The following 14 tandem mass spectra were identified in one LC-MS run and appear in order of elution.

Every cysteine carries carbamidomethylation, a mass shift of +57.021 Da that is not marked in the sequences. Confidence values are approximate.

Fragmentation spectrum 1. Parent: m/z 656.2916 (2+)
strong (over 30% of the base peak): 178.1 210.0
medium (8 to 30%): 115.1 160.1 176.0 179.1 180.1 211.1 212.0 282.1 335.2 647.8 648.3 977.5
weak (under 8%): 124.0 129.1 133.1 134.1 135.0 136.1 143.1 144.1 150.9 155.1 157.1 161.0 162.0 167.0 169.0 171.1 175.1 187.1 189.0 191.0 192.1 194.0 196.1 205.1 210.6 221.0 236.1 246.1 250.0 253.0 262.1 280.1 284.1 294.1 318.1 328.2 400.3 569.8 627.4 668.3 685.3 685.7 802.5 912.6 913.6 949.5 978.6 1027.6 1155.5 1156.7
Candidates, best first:
#1 RQDEGVYECR	90%
Matched intensity: 17% | Bond coverage: 6 of 9 | Order not fixed by the main ion series: E4-V6, Y7-E8
Ions assigned: 129.1: a1, 136.1: imm(Y), 157.1: y1-H2O, 175.1: y1, 318.1: y2-NH3, 335.2: y2, 400.3: b3, 627.4: y4, 668.3: b6-NH3, 685.3: b6, 912.6: y7, 913.6: y7 isotope, 949.5: a8, 977.5: b8, 978.6: b8 isotope, 1027.6: y8, 1155.5: y9

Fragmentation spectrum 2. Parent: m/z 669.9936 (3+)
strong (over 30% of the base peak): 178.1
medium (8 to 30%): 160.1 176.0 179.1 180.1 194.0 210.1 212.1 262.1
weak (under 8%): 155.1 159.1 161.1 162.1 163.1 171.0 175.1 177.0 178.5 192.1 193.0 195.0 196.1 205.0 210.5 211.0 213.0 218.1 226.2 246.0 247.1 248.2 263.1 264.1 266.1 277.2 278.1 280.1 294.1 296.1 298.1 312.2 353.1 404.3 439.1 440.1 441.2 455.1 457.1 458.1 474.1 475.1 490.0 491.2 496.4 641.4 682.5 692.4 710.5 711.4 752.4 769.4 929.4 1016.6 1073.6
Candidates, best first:
#1 EEVRPVPQGSCQSELHR	90%
Matched intensity: 8% | Bond coverage: 8 of 16 | Order not fixed by the main ion series: E1-V6, P7-Q8, S13-L15
Ions assigned: 175.1: y1, 312.2: y2, 641.4: y5, 692.4: b6-H2O, 710.5: b6, 711.4: b6 isotope, 769.4: y6, 929.4: y7, 1016.6: y8, 1073.6: y9

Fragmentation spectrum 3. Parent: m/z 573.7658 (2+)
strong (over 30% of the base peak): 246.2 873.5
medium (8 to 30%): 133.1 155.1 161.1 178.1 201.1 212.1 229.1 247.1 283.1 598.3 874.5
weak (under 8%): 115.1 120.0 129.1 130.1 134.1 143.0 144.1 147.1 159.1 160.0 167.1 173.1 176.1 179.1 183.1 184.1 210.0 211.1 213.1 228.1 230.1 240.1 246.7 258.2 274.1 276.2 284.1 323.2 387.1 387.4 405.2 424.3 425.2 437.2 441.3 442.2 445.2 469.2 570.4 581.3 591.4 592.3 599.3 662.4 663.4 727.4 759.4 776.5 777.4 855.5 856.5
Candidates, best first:
#1 CLPNAWEEK	99%
Matched intensity: 52% | Bond coverage: 7 of 8 | Order not fixed by the main ion series: C1-L2
Ions assigned: 129.1: y1-H2O, 133.1: a1, 147.1: y1, 159.1: imm(W), 246.2: a2, 258.2: y2-H2O, 274.1: b2, 276.2: y2, 405.2: y3, 591.4: y4, 592.3: y4 isotope, 662.4: y5, 663.4: y5 isotope, 776.5: y6, 777.4: y6 isotope, 855.5: y7-H2O, 856.5: y7-NH3, 873.5: y7, 874.5: y7 isotope

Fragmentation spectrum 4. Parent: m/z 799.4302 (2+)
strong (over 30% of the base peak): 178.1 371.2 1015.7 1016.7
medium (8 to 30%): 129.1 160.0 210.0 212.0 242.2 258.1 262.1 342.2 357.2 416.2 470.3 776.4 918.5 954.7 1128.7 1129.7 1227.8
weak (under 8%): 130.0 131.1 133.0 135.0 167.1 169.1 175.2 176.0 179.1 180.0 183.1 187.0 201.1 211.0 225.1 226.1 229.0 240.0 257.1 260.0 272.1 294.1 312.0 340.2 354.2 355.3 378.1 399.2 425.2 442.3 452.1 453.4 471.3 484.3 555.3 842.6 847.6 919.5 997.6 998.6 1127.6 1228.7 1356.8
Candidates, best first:
#1 IQEVLPAATTASPGSR	99%
Matched intensity: 51% | Bond coverage: 10 of 15 | Order not fixed by the main ion series: I1-Q2, T9-S12, P13-G14
Ions assigned: 175.2: y1, 225.1: b2-NH3, 242.2: b2, 262.1: y2, 354.2: b3-NH3, 371.2: b3, 399.2: y4-NH3, 416.2: y4, 442.3: a4, 453.4: b4-NH3, 470.3: b4, 471.3: b4 isotope, 776.4: y8, 847.6: y9, 918.5: y10, 919.5: y10 isotope, 997.6: y11-H2O, 1015.7: y11, 1016.7: y11 isotope, 1128.7: y12, 1129.7: y12 isotope, 1227.8: y13, 1228.7: y13 isotope, 1356.8: y14

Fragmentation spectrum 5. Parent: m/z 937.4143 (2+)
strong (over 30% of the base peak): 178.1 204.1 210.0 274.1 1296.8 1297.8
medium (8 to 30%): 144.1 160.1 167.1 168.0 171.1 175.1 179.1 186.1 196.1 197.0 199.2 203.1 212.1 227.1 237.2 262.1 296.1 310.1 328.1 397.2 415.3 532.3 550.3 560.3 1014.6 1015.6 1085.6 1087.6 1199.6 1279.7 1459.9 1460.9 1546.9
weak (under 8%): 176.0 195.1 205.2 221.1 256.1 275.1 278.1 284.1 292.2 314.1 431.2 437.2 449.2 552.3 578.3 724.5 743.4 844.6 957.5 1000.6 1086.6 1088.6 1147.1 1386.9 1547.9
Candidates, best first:
#1 TPESYPNAGLTMNYCR	99%
Matched intensity: 40% | Bond coverage: 11 of 15 | Order not fixed by the main ion series: T1-P2, M12-C15
Ions assigned: 171.1: a2, 175.1: y1, 199.2: b2, 310.1: b3-H2O, 328.1: b3, 397.2: b4-H2O, 415.3: b4, 550.3: a5, 560.3: b5-H2O, 578.3: b5, 743.4: y5, 844.6: y6, 957.5: y7, 1014.6: y8, 1015.6: y8 isotope, 1085.6: y9, 1086.6: y9 isotope, 1199.6: y10, 1279.7: y11-NH3, 1296.8: y11, 1297.8: y11 isotope, 1459.9: y12, 1460.9: y12 isotope, 1546.9: y13, 1547.9: y13 isotope

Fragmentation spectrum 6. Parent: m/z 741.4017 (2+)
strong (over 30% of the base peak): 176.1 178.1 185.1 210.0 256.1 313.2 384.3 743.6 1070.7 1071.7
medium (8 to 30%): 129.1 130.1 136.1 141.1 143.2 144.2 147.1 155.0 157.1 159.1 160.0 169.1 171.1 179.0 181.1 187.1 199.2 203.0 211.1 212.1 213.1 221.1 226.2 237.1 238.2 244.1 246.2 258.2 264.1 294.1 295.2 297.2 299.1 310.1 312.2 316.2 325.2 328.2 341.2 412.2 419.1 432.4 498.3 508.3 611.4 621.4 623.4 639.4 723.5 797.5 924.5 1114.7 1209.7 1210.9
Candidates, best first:
#1 SPAGVPTEPTIWVK	99%
Matched intensity: 40% | Bond coverage: 8 of 13 | Order not fixed by the main ion series: S1-P2, P6-E8, P9-I11
Ions assigned: 129.1: y1-H2O, 147.1: y1, 157.1: a2, 159.1: imm(W), 185.1: b2, 238.2: b3-H2O, 246.2: y2, 256.1: b3, 295.2: b4-H2O, 313.2: b4, 384.3: a5, 412.2: b5, 432.4: y3, 743.6: y6, 1070.7: y9, 1071.7: y9 isotope

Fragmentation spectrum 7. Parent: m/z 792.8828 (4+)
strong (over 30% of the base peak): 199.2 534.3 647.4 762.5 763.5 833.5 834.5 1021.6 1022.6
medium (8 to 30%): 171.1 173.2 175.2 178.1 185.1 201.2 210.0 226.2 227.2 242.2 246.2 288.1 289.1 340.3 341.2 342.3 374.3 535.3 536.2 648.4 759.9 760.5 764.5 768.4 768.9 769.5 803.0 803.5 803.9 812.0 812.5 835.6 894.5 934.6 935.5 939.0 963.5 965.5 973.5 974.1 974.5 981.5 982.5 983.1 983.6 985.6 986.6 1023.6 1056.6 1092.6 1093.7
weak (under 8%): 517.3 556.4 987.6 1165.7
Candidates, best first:
#1 LLDPQNTNSPLTHGCLDSLASTADICQAR	99%
Matched intensity: 58% | Bond coverage: 13 of 28 | Order not fixed by the main ion series: L1-D3, P4-S9, P10-D17, S18-L19
Ions assigned: 175.2: y1, 199.2: a2, 246.2: y2, 342.3: b3, 374.3: y3, 517.3: y4-NH3, 534.3: y4, 535.3: y4 isotope, 647.4: y5, 648.4: y5 isotope, 762.5: y6, 763.5: y6 isotope, 833.5: y7, 834.5: y7 isotope, 934.6: y8, 935.5: y8 isotope, 939.0: b17++, 965.5: b9-H2O, 973.5: b18-H2O++, 983.6: b9, 1021.6: y9, 1022.6: y9 isotope, 1092.6: y10, 1165.7: a11

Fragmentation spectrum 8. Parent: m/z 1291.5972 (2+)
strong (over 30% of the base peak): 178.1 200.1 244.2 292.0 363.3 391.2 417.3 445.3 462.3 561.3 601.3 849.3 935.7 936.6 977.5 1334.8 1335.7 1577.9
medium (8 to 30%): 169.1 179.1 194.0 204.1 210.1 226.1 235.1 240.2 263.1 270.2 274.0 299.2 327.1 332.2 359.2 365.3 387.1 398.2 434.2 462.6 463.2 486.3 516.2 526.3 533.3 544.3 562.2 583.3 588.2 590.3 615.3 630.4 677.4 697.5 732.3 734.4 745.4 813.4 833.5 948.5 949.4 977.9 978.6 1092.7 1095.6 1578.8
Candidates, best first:
#1 VYQAVTDDLPAAFVDGSTSGGDGDPK	90%
Matched intensity: 41% | Bond coverage: 12 of 25 | Order not fixed by the main ion series: V1-Y2, T6-L9, P10-V14, G16-S17, S19-G20, G21-G23, P25-K26
Ions assigned: 226.1: y2-H2O, 235.1: a2, 244.2: y2, 263.1: b2, 359.2: y3, 363.3: a3, 391.2: b3, 398.2: y4-H2O, 434.2: a4, 445.3: b4-NH3, 462.3: b4, 533.3: a5, 544.3: b5-NH3, 561.3: b5, 562.2: b5 isotope, 588.2: y6, 732.3: y8, 833.5: y9, 977.5: y11, 1092.7: y12, 1577.9: y17, 1578.8: y17 isotope

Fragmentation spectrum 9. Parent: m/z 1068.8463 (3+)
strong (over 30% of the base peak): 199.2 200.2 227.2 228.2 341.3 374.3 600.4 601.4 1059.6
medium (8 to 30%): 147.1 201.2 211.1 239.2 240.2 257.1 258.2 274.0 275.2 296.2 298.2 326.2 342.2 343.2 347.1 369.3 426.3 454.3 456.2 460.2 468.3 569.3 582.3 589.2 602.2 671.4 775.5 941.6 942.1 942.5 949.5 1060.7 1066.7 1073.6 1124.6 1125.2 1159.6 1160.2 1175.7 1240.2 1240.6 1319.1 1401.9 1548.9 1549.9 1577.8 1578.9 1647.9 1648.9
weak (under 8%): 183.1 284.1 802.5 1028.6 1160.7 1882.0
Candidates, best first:
#1 LLNLDGTCADSYSFVFARDPSGFAPEVQK	99%
Matched intensity: 57% | Bond coverage: 16 of 28 | Order not fixed by the main ion series: G6-C8, A9-D10, S11-Y12, S13-F14, A17-D19, P20-F23, P25-E26
Ions assigned: 147.1: y1, 199.2: a2, 227.2: b2, 258.2: y2-NH3, 275.2: y2, 341.3: b3, 374.3: y3, 454.3: b4, 569.3: b5, 582.3: y5-H2O, 600.4: y5, 601.4: y5 isotope, 671.4: y6, 941.6: y17++ or b9-NH3, 1059.6: y10, 1060.7: y10 isotope, 1066.7: y19++, 1073.6: b10 or b19++, 1159.6: y21++, 1401.9: y13, 1548.9: y14, 1549.9: y14 isotope, 1647.9: y15, 1882.0: y17

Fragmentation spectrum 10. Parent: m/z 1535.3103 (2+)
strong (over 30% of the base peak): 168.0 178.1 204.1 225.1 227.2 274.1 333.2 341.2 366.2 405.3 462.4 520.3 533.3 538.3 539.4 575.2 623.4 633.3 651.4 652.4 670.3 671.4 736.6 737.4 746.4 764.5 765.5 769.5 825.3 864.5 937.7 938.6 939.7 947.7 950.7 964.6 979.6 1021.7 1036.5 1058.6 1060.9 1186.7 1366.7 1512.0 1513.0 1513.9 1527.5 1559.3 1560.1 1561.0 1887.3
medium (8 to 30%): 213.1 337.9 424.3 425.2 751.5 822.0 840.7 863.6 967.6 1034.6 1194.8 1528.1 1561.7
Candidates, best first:
#1 LLSHSLLVTLACHLPNDFTPAVHASLDK	90%
Matched intensity: 34% | Bond coverage: 13 of 27 | Order not fixed by the main ion series: S3-S5, L10-L14, P15-T19, S25-K28
Ions assigned: 227.2: b2, 462.4: y4, 520.3: b5-H2O, 533.3: y5, 538.3: b5, 623.4: a6, 633.3: b6-H2O, 651.4: b6, 670.3: y6, 671.4: y6 isotope, 746.4: b7-H2O, 751.5: y7-H2O, 764.5: b7, 769.5: y7, 840.7: y8, 863.6: b8, 937.7: y9, 938.6: y9 isotope, 964.6: b9, 1512.0: y14

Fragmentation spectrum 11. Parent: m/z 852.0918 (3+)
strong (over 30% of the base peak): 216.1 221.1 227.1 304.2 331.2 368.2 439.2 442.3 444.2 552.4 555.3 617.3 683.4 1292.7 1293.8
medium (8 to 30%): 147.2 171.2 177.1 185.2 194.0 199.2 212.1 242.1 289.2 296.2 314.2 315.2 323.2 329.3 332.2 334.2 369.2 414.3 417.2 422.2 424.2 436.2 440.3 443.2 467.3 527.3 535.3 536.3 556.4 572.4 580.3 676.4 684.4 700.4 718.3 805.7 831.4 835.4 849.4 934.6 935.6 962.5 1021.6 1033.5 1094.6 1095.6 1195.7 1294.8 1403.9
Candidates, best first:
#1 YGFVLPESQIQPTCEETMLAIK	99%
Matched intensity: 38% | Bond coverage: 15 of 21 | Order not fixed by the main ion series: Y1-G2, P6-S8, I10-Q11, T17-M18, A20-I21
Ions assigned: 147.2: y1, 221.1: b2, 314.2: y3-NH3, 331.2: y3, 368.2: b3, 369.2: b3 isotope, 444.2: y4, 467.3: b4, 580.3: b5, 676.4: y6, 805.7: y7, 831.4: y14++, 934.6: y8, 1021.6: b9, 1094.6: y9, 1095.6: y9 isotope, 1195.7: y10, 1292.7: y11, 1293.8: y11 isotope

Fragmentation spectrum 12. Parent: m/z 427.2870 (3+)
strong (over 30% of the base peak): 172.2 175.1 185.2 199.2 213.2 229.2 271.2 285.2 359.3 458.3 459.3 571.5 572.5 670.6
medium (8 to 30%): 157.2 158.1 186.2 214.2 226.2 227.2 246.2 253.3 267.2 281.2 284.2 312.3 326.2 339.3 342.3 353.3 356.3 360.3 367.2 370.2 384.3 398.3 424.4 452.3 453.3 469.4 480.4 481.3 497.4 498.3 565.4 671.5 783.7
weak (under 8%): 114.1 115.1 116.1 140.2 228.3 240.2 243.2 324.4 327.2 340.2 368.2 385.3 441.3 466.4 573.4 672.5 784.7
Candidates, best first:
#1 LLGNVLVIVLAR	99%
Matched intensity: 55% | Bond coverage: 10 of 11 | Order not fixed by the main ion series: none
Ions assigned: 157.2: y1-H2O, 158.1: y1-NH3, 175.1: y1, 199.2: a2, 227.2: b2, 246.2: y2, 284.2: b3, 342.3: y3-NH3, 359.3: y3, 360.3: y3 isotope, 398.3: b4, 441.3: y4-NH3, 452.3: b9-H2O++, 458.3: y4, 459.3: y4 isotope, 469.4: a5, 480.4: b5-NH3, 481.3: b5-NH3 isotope, 497.4: b5, 498.3: b5 isotope, 571.5: y5, 572.5: y5 isotope, 670.6: y6, 671.5: y6 isotope, 783.7: y7

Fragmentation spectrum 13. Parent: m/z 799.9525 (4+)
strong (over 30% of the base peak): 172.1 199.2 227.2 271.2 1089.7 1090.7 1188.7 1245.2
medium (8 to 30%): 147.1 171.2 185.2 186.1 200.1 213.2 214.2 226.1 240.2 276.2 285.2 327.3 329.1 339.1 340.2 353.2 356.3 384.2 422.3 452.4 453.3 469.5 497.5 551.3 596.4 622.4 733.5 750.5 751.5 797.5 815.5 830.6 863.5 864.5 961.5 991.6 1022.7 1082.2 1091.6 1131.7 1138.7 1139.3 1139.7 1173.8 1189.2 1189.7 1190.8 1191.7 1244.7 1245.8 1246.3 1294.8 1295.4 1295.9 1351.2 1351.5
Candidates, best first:
#1 LLGNVLVIVLARHFGKEFTPELQAEFQK	99%
Matched intensity: 36% | Bond coverage: 12 of 27 | Order not fixed by the main ion series: G3-V5, L6-V7, I8-V9, A11-T19, P20-E21, F26-Q27
Ions assigned: 147.1: y1, 199.2: a2, 227.2: b2, 276.2: y4++, 422.3: y3, 497.5: b5, 551.3: y4, 622.4: y5, 733.5: y6-NH3, 750.5: y6, 863.5: y7, 1082.2: y18++, 1089.7: y9, 1090.7: y9 isotope, 1138.7: y19++, 1244.7: y21++, 1351.2: y23++

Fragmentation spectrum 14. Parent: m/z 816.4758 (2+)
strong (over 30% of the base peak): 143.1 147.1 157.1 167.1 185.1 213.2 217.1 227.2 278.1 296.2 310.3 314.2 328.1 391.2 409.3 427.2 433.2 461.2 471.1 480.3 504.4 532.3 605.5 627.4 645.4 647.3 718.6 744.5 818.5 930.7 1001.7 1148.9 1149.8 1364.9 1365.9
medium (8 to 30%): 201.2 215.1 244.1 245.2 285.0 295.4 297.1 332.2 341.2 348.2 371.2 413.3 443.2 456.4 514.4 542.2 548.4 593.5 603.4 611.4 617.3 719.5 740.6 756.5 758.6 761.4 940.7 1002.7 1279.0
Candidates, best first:
#1 GLPSEFALVLTLLMK	99%
Matched intensity: 34% | Bond coverage: 11 of 14 | Order not fixed by the main ion series: G1-P3, S4-E5
Ions assigned: 143.1: a2, 147.1: y1, 278.1: y2, 391.2: y3, 409.3: y7++, 456.4: a5, 504.4: y4, 603.4: a6, 605.5: y5, 718.6: y6, 719.5: y6 isotope, 930.7: y8, 1001.7: y9, 1002.7: y9 isotope, 1148.9: y10, 1149.8: y10 isotope, 1364.9: y12

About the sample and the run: Digestion protease: trypsin. Frag. method: HCD. Low-resolution MS/MS; allow 0.5 m/z on fragment masses.